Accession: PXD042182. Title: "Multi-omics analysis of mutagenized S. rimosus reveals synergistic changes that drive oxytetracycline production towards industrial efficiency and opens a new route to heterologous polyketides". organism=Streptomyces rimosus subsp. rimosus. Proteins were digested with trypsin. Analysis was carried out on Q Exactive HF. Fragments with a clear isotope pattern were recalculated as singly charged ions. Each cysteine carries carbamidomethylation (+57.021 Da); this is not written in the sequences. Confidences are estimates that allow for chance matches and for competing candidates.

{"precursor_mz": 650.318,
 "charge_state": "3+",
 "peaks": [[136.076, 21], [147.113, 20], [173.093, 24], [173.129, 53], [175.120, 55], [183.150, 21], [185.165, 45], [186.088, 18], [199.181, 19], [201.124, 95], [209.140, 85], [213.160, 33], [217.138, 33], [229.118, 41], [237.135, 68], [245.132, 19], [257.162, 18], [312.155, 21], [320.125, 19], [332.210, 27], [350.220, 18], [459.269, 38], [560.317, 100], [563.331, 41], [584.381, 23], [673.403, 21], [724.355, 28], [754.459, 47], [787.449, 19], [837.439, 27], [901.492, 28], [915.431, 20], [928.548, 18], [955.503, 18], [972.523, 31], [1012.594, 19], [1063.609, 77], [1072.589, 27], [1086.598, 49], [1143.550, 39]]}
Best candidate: DLTESVNSMANNLTGQVR
Confidence: fairly confident, 90%
Other possibilities: nothing close
Modified residues: none; Formula: C78H133N25O31S; Theoretical neutral mass: 1947.9320 Da; Cleavages seen: 8 of 17; Species: Streptomyces rimosus; Stretches of unproven order: D1-L2, T3-M9, G15-V17
Fragment assignments: y1+ (175.12), a2+ (201.12), b2+ (229.12), y2-NH3+ (257.16), b3-H2O+ (312.16), y4+ (459.27), y5+ (560.32), y6+ (673.40), y7+ (787.45), y8+ (901.49), y9-NH3+ (955.50), y9+ (972.52)